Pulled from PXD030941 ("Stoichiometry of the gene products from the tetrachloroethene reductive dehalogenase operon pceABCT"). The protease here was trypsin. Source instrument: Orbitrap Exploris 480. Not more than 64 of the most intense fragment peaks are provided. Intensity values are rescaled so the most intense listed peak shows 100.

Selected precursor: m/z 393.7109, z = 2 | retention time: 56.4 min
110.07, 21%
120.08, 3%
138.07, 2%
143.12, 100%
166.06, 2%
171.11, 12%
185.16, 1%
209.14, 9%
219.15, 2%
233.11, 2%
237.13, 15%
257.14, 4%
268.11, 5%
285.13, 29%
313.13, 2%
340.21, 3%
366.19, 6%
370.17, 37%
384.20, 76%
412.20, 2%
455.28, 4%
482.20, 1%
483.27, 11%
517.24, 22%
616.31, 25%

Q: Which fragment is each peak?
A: {"y2+ +VD": 233.11, "y3+ +H": 370.17, "y4+ +F": 517.24, "y5+ +V": 616.31, "b2+ +GI": 171.11, "a2+": 143.12, "internal HV-CO": 209.14, "internal HV": 237.13, "internal FH-CO": 257.14, "internal FH": 285.13, "internal VFH": 384.20, "internal VFHV": 483.27, "immonium H": 110.07, "immonium F": 120.08}

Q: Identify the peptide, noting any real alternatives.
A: GIVFHVD, probability 95%

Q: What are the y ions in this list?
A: y2, y3, y4 and y5.

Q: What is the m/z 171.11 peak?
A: mz=171.11; ion=b2+; description=the first 2 residues (GI), charge 1+

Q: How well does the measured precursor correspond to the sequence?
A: +0.1 ppm, based on a calculated m/z of 393.7109.